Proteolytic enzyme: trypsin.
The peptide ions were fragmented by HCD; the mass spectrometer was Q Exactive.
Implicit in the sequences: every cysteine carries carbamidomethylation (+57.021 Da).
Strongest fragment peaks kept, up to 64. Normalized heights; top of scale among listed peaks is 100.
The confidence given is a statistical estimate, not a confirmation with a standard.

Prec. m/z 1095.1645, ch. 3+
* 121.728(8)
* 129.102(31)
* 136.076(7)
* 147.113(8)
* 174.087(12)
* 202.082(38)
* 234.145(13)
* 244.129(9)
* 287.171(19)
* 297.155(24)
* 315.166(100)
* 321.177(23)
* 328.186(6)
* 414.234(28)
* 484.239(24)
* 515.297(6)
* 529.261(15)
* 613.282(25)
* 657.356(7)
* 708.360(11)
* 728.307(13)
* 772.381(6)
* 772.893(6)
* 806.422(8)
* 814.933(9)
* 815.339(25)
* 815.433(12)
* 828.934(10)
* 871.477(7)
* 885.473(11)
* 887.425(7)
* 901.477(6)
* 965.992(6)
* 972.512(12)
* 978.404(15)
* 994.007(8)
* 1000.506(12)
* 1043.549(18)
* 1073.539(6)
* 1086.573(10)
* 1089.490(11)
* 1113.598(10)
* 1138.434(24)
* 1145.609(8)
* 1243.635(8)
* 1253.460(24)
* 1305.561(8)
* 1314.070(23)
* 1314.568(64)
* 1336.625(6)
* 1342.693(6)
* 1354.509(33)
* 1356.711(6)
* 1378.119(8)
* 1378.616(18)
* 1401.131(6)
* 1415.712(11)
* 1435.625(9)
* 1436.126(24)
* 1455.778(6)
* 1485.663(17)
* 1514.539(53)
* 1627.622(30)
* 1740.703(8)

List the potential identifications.
NSLVDKPFAAKEDQLLCTDCYSN[Deamidated]EYSSK 0.99

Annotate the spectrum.
b3 315.166
y22^2 iso1 1314.568
y12 1514.539
b2 202.082
y11 1354.509
y1-H2O 129.102
y13 1627.622
b4 414.234
y7 815.339
y5 613.282
y10 1253.460
y9 1138.434
y4 484.239
y24^2 iso1 1436.126
b3-H2O 297.155
y3 321.177
y22^2 1314.070
a3 287.171
b10 1043.549
y23^2 iso1 1378.616
b5 529.261
y8 978.404
y6 728.307
y2 234.145
b9 972.512
a2 174.087
prec-NH3^3 1089.490
b13 1415.712
b13^2 708.360
b16^2 885.473
b15^2 828.934
y24^2 1435.625
DK internal 244.129
y22-NH3^2 1305.561
y23^2 1378.119
y14 1740.703
y1 147.113
b6 657.356
Imm-Y 136.076
PFAAK internal 515.297
b8 901.477
LVD internal 328.186

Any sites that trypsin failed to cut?
Number missed: 1, directly after K11.

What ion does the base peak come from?
Peak at m/z 315.166, assigned b3: the first 3 residues (NSL), charge 1+.

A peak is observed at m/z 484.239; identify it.
That's y4 at m/z 484.239, in other words the last 4 residues (YSSK), charge 1+.

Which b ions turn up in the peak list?
b2, b3, b4, b5, b6, b8, b9, b10, b13, b15 and b16.